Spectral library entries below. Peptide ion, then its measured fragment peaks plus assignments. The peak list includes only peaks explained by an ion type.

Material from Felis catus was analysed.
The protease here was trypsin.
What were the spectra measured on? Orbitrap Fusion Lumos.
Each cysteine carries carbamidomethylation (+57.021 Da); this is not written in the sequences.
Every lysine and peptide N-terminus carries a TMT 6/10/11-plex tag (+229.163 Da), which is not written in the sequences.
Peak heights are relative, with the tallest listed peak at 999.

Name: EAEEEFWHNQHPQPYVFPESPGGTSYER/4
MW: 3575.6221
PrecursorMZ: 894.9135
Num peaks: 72
110.071 224 Imm-H
120.080 207 Imm-F
159.091 136 Imm-W
175.118 120 y1
199.107 141 int(PE-CO)
226.118 228 int(PQ)
227.102 222 int(PE)
233.128 250 int(PY-CO)
245.128 60 int(FP)
261.123 255 int(PY)
314.134 201 int(PES)
359.212 60 b1
360.191 156 int(PYV)
380.167 43 int(HNQ)
430.249 54 b2
433.703 224 y8++
468.212 44 y9-H2O++
477.219 91 y9++
486.234 67 int(PQPY)
517.225 54 int(HNQH)
554.256 70 y4
559.292 89 b3
585.302 42 int(PQPYV)
590.267 59 y11++
631.290 530 b13+++
644.296 94 b8++
644.798 104 b8++ M+1
655.306 68 y5
663.643 48 b14+++
663.975 85 b14+++ M+1
688.334 153 b4
701.316 164 b9++
712.326 128 y6
717.995 146 b15+++
718.330 227 b15+++ M+1
765.346 478 b10++
769.347 378 y7
789.382 44 a5
817.377 337 b5
825.365 114 b11-NH3++
833.876 671 b11++
848.387 50 y8-H2O
866.399 898 y8
882.403 99 b12++
935.421 54 y9-H2O
936.444 69 a6
937.919 65 b13-NH3++
946.431 466 b13++
946.931 664 b13++ M+1
953.431 528 y9
964.446 372 b6
1064.465 44 y10-H2O
1076.490 160 b15++
1076.991 247 b15++ M+1
1082.473 230 y10
1122.528 88 a7
1126.022 160 b16++
1126.525 277 b16++ M+1
1150.524 291 b7
1161.515 45 y11-H2O
1162.511 47 y11-H2O M+1
1179.526 999 y11
1199.556 55 b17++
1200.056 136 b17++ M+1
1287.583 98 b8
1326.594 213 y12
1401.629 46 b9
1402.631 46 b9 M+1
1425.664 48 y13
1529.683 60 b10
1666.745 70 b11
1667.746 78 b11 M+1
Estimated confidence: firm, 99%

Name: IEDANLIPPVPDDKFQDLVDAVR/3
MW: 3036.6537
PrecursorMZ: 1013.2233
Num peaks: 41
175.119 160 y1
186.087 39 int(AN)
195.113 34 int(PP)
230.170 210 cleaved tag
294.181 112 int(PPV)
299.171 28 int(ANL)
315.260 90 a1
343.255 99 b1
345.225 337 y3
430.156 26 int(EDAN)
460.250 27 y4
472.297 96 b2
559.323 26 y5
587.324 429 b3
621.288 68 int(PPVPDD)
658.361 186 b4
672.404 234 y6
685.368 26 int(PDDK)
710.410 193 y10++
744.407 104 a5
748.416 36 int(DKFQ)
754.399 25 b5-H2O
767.926 190 y11++
772.403 999 b5
787.430 53 y7
857.493 235 a6
873.963 447 y13++
885.487 981 b6
923.496 37 y14++
970.572 67 a7
972.022 86 y15++
981.544 37 b7-NH3
998.571 641 b7
1011.545 59 y16-H2O++
1020.550 729 y16++
1062.555 40 y9
1291.749 30 b10
1419.812 67 y10
1534.842 62 y11
1746.918 113 y13
1943.041 36 y15
Estimated confidence: firm, 99%

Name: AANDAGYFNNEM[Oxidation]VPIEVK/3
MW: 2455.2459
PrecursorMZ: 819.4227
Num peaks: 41
120.080 176 Imm-F
136.075 182 Imm-Y
169.133 22 int(VP-CO)
183.148 173 int(PI-CO)
197.128 37 int(VP)
211.143 90 int(PI)
229.093 44 int(NN)
230.169 310 cleaved tag
244.092 41 int(NE)
259.074 35 int(EM[Oxidation]-H2O)
262.117 37 int(FN)
273.212 24 a1
277.085 57 int(EM[Oxidation])
301.207 34 b1
340.186 71 int(PIE)
358.135 58 int(NNE)
372.243 27 b2
376.161 25 int(FNN)
376.275 404 y1
391.127 55 int(NEM[Oxidation])
407.765 80 y5++
475.343 283 y2
486.285 54 b3
586.374 60 y3-H2O
601.312 273 b4
604.384 357 y3
672.349 148 b5
711.363 23 b6-H2O
717.469 139 y4
729.370 474 b6
796.507 31 y5-H2O
814.521 999 y5
864.438 217 y12++
874.421 25 b7-H2O
892.433 480 b7
913.589 49 y6
996.628 49 y7-CH4SO
1039.500 215 b8
1153.541 99 b9
1267.591 31 b10
1396.616 42 b11
Estimated confidence: firm, 99%

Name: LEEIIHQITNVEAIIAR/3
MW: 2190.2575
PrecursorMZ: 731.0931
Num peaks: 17
101.070 130 Imm-Q
110.071 986 Imm-H
175.118 252 y1
230.170 652 cleaved tag
343.255 187 b1
482.785 375 b6++
543.359 310 y5
546.816 641 b7++
601.338 561 b3
672.402 287 y6
714.423 918 b4
771.476 317 y7
827.506 999 b5
885.513 272 y8
964.560 219 b6
986.561 605 y9
1099.632 223 y10
Estimated confidence: firm, 99%

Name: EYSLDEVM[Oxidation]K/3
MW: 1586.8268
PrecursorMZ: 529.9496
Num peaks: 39
102.054 130 Imm-E
136.075 94 Imm-Y
183.112 33 int(SL-H2O)
201.122 47 int(SL)
217.081 21 int(DE-CO)
229.118 56 int(LD)
230.159 215 y2-CH4SO++
230.170 264 cleaved tag
245.076 151 int(DE)
247.110 25 int(VM[Oxidation])
262.158 90 y2++
279.693 58 y3-CH4SO++
311.693 81 y3++
331.217 26 a1
359.212 124 b1
376.275 722 y1
459.311 798 y2-CH4SO
494.280 39 a2
505.301 21 y2-H2O
522.274 185 b2
523.310 738 y2
558.380 155 y3-CH4SO
581.312 78 a3
591.296 168 b3-H2O
609.307 580 b3
622.378 127 y3
687.422 48 y4-CH4SO
694.394 111 a4
704.381 90 b4-H2O
722.390 307 b4
733.407 44 y4-H2O
751.424 25 y4
802.448 49 y5-CH4SO
837.417 999 b5
866.448 34 y5
938.463 170 a6
948.447 55 b6-H2O
966.458 728 b6
1065.526 51 b7
Estimated confidence: firm, 99%